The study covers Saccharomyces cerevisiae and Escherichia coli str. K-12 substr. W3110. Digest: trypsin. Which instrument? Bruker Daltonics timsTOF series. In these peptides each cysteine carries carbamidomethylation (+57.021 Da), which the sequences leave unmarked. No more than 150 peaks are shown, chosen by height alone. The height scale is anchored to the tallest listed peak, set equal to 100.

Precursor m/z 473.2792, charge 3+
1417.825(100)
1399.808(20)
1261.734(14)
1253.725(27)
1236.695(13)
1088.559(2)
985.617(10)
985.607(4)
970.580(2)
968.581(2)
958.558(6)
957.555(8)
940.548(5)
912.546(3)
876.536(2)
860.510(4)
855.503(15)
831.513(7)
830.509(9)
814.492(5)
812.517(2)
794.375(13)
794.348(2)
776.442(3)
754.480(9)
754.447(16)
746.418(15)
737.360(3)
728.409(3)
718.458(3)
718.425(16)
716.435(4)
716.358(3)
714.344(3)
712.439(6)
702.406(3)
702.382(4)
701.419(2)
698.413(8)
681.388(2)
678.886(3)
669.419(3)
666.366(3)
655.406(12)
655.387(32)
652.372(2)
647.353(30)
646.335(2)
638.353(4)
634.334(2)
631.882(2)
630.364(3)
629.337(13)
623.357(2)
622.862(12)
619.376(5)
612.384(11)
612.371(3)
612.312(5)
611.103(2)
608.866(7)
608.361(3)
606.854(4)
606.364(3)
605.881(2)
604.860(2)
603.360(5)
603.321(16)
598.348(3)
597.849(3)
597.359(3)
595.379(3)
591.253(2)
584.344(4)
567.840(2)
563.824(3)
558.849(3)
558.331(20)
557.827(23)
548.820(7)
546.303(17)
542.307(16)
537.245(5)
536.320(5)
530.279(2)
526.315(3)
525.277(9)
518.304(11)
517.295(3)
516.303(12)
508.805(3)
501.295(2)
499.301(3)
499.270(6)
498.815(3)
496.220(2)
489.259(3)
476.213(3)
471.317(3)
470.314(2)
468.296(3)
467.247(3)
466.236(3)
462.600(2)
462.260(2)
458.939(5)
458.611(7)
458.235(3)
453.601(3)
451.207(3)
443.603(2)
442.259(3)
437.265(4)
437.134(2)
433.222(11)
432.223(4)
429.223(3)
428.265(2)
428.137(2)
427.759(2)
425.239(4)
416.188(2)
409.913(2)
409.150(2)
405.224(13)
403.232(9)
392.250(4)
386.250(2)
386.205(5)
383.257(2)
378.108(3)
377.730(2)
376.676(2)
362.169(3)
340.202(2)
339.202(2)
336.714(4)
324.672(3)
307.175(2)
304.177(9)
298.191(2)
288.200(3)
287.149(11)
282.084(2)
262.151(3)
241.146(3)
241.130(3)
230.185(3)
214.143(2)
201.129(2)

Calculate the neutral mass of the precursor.
1416.816 Da, which is the difference m/z − 1.00728 multiplied by 3.

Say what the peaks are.
403.232 = y3, 336.714 = y5++, 386.250 = y6++, 985.617 = y8, 557.827 = y9++, 304.177 = b2, 433.222 = b3, 546.303 = b4, 647.353 = b5, 746.418 = b6, 386.205 = y3-NH3, 542.307 = y4-NH3, 655.387 = y5-NH3, 754.447 = y6-NH3, 377.730 = y6-NH3++, 855.503 = y7-NH3, 427.759 = y7-H2O++, 968.581 = y8-NH3, 548.820 = y9-H2O++, 1253.725 = y10-NH3, 287.149 = b2-NH3, 416.188 = b3-NH3, 629.337 = b5-H2O, 728.409 = b6-H2O, 499.301 = b8-H2O++, 405.224 = a3, 718.425 = a6, 1417.825 = prec, 428.265 = y7-H2O++ iso1, 558.331 = y9++ iso1

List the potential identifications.
FRELTVLRVER
Match probability: 99%

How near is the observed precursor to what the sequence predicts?
The computed m/z is 473.2807; the error is therefore -3.1 ppm.

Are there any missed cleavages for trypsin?
Yes, 2; the enzyme did not cut after R2 and R8.